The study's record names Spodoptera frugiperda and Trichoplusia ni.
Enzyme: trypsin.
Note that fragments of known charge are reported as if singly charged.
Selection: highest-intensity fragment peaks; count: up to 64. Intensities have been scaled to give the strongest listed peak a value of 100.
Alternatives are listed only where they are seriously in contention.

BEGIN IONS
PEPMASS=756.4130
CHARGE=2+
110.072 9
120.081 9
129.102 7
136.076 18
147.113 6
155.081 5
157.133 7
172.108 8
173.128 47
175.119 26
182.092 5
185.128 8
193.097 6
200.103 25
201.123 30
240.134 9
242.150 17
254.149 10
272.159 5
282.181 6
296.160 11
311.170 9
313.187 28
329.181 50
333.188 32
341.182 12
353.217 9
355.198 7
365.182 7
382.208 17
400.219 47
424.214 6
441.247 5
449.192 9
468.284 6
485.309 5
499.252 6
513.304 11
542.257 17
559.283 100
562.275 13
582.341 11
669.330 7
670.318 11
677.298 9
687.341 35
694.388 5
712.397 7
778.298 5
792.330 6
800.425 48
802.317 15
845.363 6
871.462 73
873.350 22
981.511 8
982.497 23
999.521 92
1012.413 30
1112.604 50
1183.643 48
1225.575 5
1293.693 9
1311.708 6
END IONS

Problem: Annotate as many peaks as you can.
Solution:
mz,ion
175.119,y1 +R
333.188,y3 +GT
559.283,y5 +PE
687.341,y6 +Q
800.425,y7 +L
871.462,y8 +A
999.521,y9 +Q
1112.604,y10 +L
1183.643,y11 +A
1311.708,y12 +Q
201.123,b2 +SL
329.181,b3 +Q
400.219,b4 +A
513.304,b5 +L
712.397,b7 +QA
542.257,y5-NH3
669.330,y6-H2O
670.318,y6-NH3
981.511,y9-H2O
982.497,y9-NH3
1293.693,y12-H2O
311.170,b3-H2O
382.208,b4-H2O
694.388,b7-H2O
173.128,a2
485.309,a5
157.133,int. AL-CO
172.108,int. QA-CO
185.128,int. AL
200.103,int. QA
242.150,int. LQ
313.187,int. LQA
441.247,int. QALQ

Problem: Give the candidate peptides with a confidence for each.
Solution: SLQALQALQPEGTR (prob. 0.99)

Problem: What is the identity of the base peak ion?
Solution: m/z 559.283 is due to y5, that is, the last 5 residues (PEGTR), charge 1+.